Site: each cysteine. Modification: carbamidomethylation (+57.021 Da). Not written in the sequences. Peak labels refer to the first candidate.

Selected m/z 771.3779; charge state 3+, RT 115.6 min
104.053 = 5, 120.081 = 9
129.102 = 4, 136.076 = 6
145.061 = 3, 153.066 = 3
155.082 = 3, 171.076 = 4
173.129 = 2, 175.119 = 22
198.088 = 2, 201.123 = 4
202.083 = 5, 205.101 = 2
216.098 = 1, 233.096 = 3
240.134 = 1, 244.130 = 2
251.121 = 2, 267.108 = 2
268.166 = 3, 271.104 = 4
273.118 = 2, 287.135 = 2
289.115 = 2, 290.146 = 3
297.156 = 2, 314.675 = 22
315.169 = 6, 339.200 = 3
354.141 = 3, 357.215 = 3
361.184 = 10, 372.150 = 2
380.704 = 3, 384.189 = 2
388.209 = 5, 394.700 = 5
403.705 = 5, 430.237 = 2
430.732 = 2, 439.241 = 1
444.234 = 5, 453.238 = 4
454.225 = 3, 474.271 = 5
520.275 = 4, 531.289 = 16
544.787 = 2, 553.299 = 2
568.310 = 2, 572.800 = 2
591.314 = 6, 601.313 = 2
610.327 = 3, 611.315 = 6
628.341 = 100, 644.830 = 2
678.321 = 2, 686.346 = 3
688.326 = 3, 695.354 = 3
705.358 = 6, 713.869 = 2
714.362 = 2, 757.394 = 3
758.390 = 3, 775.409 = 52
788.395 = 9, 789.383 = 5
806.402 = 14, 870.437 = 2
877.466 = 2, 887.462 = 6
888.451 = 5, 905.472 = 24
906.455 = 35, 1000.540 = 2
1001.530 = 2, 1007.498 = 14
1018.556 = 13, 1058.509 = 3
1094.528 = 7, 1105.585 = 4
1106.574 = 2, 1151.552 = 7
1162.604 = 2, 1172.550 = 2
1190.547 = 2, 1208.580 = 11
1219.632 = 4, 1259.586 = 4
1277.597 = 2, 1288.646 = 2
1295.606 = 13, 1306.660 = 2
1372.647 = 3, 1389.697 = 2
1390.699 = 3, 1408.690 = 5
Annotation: no assignments
Ranking: not identified
Observed mass: 2311.112 Da

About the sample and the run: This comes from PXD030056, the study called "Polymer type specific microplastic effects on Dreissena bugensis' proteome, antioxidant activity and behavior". Sampled organism(s): Dreissena rostriformis bugensis. Experimental condition: material: digestive gland. Protease: trypsin. Note that the instrument was Q Exactive HF-X.